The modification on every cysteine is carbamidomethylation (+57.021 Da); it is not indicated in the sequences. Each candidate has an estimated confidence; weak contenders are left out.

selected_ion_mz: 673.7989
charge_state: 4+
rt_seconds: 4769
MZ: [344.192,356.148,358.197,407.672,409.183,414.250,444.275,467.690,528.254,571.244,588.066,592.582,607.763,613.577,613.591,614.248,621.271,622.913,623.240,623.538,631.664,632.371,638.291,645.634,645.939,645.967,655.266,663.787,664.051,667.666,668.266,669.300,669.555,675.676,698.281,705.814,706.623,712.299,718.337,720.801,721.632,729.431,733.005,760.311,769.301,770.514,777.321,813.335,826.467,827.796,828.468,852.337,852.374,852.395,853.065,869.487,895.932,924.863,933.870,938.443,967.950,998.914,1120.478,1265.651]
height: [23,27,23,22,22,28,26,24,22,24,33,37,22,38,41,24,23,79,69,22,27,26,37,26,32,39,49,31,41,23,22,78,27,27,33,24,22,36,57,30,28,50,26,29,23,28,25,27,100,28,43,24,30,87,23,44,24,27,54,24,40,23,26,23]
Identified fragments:
632.371  y6
729.431  y7
826.467  y8
967.950  y17^2
933.870  b16^2
924.863  b16-H2O^2
669.300  prec-H2O^4
669.555  prec-NH3^4
Candidate sequences:
- HGGEDYVFSLLTGYCEPPTGVSLR with a calcium ion in place of two protons (+37.947 Da); the site is not settled (0.30)
Precursor neutral mass: 2691.166 Da

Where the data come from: Organism of origin: Homo sapiens. Proteomic and phosphoproteomic profiling of esophagogastric junction adenocarcinoma tumors and paired normal adjacent tissues from patients. The design supports tumor versus normal adjacent tissue comparisons and comparison of proteomic subtypes among tumors. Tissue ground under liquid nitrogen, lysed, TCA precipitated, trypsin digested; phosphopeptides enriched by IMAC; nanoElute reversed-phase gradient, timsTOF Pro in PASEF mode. Sample conditions: material: esophagogastric junction tissue. The peptides result from digestion with trypsin.